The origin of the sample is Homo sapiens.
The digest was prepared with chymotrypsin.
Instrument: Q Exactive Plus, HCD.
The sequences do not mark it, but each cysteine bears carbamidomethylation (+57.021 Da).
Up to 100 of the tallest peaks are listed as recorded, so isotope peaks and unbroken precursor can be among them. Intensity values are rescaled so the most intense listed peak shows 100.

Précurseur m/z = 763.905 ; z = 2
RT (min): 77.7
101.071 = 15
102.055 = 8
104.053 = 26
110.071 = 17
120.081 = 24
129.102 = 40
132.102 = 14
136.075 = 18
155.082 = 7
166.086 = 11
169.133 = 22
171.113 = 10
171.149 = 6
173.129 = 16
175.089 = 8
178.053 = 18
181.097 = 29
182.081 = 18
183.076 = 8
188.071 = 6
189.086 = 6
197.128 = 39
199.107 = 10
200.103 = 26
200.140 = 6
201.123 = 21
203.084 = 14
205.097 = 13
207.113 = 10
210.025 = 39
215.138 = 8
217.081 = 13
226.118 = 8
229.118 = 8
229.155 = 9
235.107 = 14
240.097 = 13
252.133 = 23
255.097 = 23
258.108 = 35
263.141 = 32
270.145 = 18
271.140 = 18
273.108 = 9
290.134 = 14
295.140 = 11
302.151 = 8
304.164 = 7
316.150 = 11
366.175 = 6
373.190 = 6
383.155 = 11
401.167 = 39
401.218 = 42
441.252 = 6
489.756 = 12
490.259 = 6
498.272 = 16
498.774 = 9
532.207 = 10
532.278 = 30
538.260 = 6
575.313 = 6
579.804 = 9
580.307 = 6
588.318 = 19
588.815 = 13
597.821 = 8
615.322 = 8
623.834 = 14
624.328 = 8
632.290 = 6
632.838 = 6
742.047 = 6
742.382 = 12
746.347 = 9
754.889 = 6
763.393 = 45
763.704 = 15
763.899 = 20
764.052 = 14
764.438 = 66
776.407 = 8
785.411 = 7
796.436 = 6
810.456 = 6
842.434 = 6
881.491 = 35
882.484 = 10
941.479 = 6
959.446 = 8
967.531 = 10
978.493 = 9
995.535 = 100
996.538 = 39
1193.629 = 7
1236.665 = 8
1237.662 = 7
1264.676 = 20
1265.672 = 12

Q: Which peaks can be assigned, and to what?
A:
132.102: y1 +L
263.141: y2 +M
532.278: y5 +PTA
200.103: b2 +AQ
271.140: b3 +A
810.456: b8
881.491: b9 +A
441.252: b9++
995.535: b10 +N
498.272: b10++
1193.629: b12 +PT
1264.676: b13 +A
632.838: b13++
183.076: b2-NH3
489.756: b10-NH3++
588.318: b12-H2O++
623.834: b13-H2O++
624.328: b13-NH3++
252.133: PTA-H2O internal
270.145: PTA internal
101.071: immonium Q
104.053: immonium M
490.259: b10-NH3++ 13C
498.774: b10++ 13C
588.815: b12-H2O++ 13C
996.538: b10 13C
1265.672: b13 13C

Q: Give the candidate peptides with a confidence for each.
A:
- AQAVGRNIANPTAML - 99%

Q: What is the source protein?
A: Isocitrate dehydrogenase [NAD] subunit beta, mitochondrial (IDH3B, O43837), residues 312 to 326.

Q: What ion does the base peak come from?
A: It is b10 at m/z 995.535: the first 10 residues (AQAVGRNIAN), charge 1+.